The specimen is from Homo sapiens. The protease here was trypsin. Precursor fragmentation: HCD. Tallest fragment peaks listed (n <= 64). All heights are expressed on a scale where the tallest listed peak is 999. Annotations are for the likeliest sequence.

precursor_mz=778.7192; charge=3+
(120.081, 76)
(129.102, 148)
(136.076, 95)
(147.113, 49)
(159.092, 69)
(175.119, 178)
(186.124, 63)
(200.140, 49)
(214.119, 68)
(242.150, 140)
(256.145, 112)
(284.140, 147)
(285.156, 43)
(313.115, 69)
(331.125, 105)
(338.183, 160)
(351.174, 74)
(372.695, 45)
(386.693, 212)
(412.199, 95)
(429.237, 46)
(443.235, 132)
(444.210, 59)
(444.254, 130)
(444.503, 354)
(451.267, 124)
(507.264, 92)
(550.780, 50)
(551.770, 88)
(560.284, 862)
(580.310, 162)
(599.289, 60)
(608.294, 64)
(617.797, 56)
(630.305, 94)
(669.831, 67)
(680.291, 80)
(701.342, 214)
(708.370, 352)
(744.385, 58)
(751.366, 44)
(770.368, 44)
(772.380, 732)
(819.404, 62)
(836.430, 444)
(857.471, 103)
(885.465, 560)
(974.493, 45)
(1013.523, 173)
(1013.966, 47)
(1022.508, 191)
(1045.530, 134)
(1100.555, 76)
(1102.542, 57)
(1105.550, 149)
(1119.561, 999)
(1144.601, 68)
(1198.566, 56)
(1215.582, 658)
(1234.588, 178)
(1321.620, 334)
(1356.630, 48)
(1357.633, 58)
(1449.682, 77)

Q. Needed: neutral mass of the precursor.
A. Result 2333.136 Da; calc: (m/z − 1.00728) × 3.

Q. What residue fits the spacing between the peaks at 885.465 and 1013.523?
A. Delta = 128.058; match: glutamine (Q) (residue mass 128.059).

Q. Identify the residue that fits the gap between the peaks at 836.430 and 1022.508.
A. The gap amounts to 186.078; the matching residue is tryptophan (W) at residue mass 186.079.

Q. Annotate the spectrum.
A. 175.119 is y1, 338.183 is y2, 451.267 is y3, 580.310 is y4, 708.370 is y5, 836.430 is y6, 1022.508 is y7, 1119.561 is y8, 560.284 is y8++, 1234.588 is y9, 617.797 is y9++, 1321.620 is y10, 1449.682 is y11, 630.305 is b5, 701.342 is b6, 351.174 is b6++, 772.380 is b7, 386.693 is b7++, 885.465 is b8, 443.235 is b8++, 1013.523 is b9, 507.264 is b9++, 1100.555 is b10, 550.780 is b10++, 1215.582 is b11, 608.294 is b11++, 819.404 is y6-NH3, 1102.542 is y8-NH3, 551.770 is y8-NH3++, 599.289 is b11-H2O++, 129.102 is a1, 744.385 is a7, 857.471 is a8, 242.150 is int(LQ), 256.145 is int(PW-CO), 284.140 is int(PW), 313.115 is int(QSD-H2O), 331.125 is int(QSD), 412.199 is int(PWQ), 444.210 is int(LQSD), 136.076 is immonium Y, 159.092 is immonium W

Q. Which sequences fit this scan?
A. [Carbamyl]-IREGMAALQSDPWQQELYR 99%